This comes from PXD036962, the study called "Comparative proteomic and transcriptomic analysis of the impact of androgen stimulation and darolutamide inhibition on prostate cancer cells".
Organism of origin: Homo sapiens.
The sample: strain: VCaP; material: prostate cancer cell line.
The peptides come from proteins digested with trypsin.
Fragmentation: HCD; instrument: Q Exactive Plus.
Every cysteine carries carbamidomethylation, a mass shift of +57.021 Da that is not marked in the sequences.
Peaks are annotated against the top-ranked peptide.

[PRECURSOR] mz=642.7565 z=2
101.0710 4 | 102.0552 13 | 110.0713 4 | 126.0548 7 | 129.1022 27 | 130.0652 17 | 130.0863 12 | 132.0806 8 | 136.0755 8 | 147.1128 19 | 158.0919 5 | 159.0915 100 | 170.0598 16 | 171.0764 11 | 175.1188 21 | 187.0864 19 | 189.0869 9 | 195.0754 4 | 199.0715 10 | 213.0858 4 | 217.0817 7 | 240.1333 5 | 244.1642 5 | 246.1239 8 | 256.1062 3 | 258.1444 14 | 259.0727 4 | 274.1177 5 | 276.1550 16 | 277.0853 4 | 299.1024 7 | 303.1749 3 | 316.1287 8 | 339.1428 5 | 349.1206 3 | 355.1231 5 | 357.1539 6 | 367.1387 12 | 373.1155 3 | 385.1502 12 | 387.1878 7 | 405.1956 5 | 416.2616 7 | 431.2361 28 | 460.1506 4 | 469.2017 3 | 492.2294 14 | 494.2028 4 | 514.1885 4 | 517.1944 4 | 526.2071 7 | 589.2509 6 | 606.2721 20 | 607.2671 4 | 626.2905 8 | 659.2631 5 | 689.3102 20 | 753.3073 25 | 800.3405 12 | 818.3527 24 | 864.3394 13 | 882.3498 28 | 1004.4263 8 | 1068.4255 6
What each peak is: 102.0552 -> a1, 129.1022 -> y1-H2O, 130.0863 -> y1-NH3, 147.1128 -> y1, 159.0915 -> Imm-W, 189.0869 -> a2, 199.0715 -> b2-H2O, 217.0817 -> b2, 246.1239 -> int. SW-CO, 256.1062 -> int. SW-H2O, 258.1444 -> y2-H2O, 259.0727 -> int. EM(+15.99)-H2O, 274.1177 -> int. SW, 276.1550 -> y2, 277.0853 -> int. EM(+15.99), 316.1287 -> int. WE, 385.1502 -> b3-H2O, 387.1878 -> y3-H2O, 405.1956 -> y3, 492.2294 -> y4, 514.1885 -> b4-H2O, 526.2071 -> y8-NH3(2+), 589.2509 -> y5-NH3, 606.2721 -> y5, 689.3102 -> y6-CH4SO, 753.3073 -> y6, 818.3527 -> y7-CH4SO, 864.3394 -> y7-H2O, 882.3498 -> y7, 1004.4263 -> y8-CH4SO, 1068.4255 -> y8
Shortlist: {"ESWEM(+15.99)NSEEK": "99%"}
Formula: C52H77N13O23S
Monoisotopic mass: 1283.4976 Da
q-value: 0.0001
Protein's organism: Homo sapiens
Neutral mass: 1283.498 Da
Residues whose order the peaks leave open: E1-S2